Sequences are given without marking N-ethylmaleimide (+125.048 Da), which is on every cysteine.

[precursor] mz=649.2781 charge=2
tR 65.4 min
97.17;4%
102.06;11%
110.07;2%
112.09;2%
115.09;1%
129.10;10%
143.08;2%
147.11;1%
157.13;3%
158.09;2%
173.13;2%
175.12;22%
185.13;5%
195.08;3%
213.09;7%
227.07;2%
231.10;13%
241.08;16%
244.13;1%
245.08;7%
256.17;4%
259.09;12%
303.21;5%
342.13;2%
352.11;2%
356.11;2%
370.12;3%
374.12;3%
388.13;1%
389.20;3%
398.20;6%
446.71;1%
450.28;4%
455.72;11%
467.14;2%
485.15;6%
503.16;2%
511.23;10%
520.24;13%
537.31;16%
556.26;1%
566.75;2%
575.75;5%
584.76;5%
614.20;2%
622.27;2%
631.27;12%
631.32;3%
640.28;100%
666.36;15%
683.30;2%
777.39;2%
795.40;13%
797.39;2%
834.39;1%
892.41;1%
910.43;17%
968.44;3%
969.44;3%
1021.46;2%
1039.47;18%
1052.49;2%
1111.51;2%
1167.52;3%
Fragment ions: 640.28 [parent-H2O(2+)]; 175.12 [y1]; 1039.47 [y8]; 910.43 [y7]; 241.08 [b2-H2O]; 537.31 [y4]; 666.36 [y5]; 520.24 [y8(2+)]; 795.40 [y6]; 231.10 [a2]; 259.09 [b2]; 102.06 [a1]; 455.72 [y7(2+)]; 511.23 [y8-H2O(2+)]; 245.08 [internal-ED]; 398.20 [y6(2+)]; 485.15 [b4-H2O]; 584.76 [y9(2+)]; 303.21 [y2]; 575.75 [y9-H2O(2+)]; 450.28 [y3]; 370.12 [b3-H2O]; 389.20 [y6-H2O(2+)]; 374.12 [internal-EED]; 777.39 [y6-H2O]; 614.20 [b5-H2O]; 1021.46 [y8-H2O]; 356.11 [internal-EED-H2O]; 503.16 [b4]; 158.09 [y1-NH3]; 112.09 [Imm-R-NH3]; 227.07 [internal-ED-H2O]; 892.41 [y7-H2O]; 446.71 [y7-H2O(2+)]; 388.13 [b3]
Possible peptides:
1) EEEDEESFKR | 99%
Molecular formula: C53H80N14O24
Monoisotopic mass: 1296.5470 Da
Explained intensity: 80%
From protein: Large ribosomal subunit protein uL18 (RpL5, Q9W5R8)
Taxon: Drosophila melanogaster
Observed mass: 1296.542 Da
Cleavage: one end was not made by the enzyme
Residues whose order the peaks leave open: none

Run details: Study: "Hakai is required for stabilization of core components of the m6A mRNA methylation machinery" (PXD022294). The sample under study is from Drosophila melanogaster. Sample conditions: strain: S2R+; material: cells; genotype: control knockdown (lacZ dsRNA). The proteins underwent trypsin digestion. The mass spectrometer used was Q Exactive Plus, with HCD as the fragmentation method.